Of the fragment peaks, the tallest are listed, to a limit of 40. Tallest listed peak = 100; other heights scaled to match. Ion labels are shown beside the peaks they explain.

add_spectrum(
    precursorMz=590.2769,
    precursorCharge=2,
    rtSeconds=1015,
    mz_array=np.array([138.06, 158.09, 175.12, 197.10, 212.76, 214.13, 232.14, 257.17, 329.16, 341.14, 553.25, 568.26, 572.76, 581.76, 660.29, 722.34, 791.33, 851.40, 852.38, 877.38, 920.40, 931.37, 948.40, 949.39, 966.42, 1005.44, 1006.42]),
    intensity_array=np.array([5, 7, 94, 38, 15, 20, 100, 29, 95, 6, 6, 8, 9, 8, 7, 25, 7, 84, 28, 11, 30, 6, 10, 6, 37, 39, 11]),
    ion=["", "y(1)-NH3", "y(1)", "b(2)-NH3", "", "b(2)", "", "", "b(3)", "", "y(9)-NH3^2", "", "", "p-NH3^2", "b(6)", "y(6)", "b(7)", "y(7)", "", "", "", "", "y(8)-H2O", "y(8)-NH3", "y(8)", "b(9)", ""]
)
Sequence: GRN[+0.9840]ETTMVDR
Assignment confidence: near certain, 99%
Competing matches: none found
Modified residues: deamidation on N3; Formula: C45H78N16O19S; Precursor mass error: +3.6 ppm; Cleavages seen: 6 of 9; Taxon: Brucella abortus; Stretches of unproven order: G1-R2, V8-D9

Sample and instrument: The sample was taken from Brucella abortus. Experimental condition: strain: 104-M; material: cells. Proteolysis was carried out with trypsin. The data come from Q Exactive.